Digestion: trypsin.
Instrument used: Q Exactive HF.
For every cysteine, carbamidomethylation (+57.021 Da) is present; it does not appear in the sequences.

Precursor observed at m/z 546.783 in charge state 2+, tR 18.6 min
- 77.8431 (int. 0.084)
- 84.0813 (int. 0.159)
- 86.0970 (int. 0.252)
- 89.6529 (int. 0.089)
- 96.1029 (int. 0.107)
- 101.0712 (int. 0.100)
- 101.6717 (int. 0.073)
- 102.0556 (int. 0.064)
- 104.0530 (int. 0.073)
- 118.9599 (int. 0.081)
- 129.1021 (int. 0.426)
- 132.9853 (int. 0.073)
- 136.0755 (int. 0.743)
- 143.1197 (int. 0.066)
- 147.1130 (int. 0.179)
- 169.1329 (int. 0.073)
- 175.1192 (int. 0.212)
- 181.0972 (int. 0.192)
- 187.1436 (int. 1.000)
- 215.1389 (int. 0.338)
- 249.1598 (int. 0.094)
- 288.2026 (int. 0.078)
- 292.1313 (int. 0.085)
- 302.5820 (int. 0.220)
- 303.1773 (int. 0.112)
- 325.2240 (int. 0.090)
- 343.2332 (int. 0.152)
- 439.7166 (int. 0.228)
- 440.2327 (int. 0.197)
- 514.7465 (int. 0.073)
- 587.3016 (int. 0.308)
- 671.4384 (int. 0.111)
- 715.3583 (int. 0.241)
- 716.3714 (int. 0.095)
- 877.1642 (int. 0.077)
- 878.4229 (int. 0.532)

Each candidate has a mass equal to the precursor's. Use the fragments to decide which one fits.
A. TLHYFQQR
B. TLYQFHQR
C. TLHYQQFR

B fits best. The matched b and y ions number 5 for A, 8 for B and 4 for C.

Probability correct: 0.99
Identified fragments: [(86.0970, "Imm-L/I"), (101.0712, "Imm-Q"), (136.0755, "Imm-Y"), (175.1192, "y1"), (187.1436, "a2"), (215.1389, "b2"), (303.1773, "y2"), (439.7166, "y6^2"), (440.2327, "y3"), (587.3016, "y4"), (715.3583, "y5"), (878.4229, "y6")]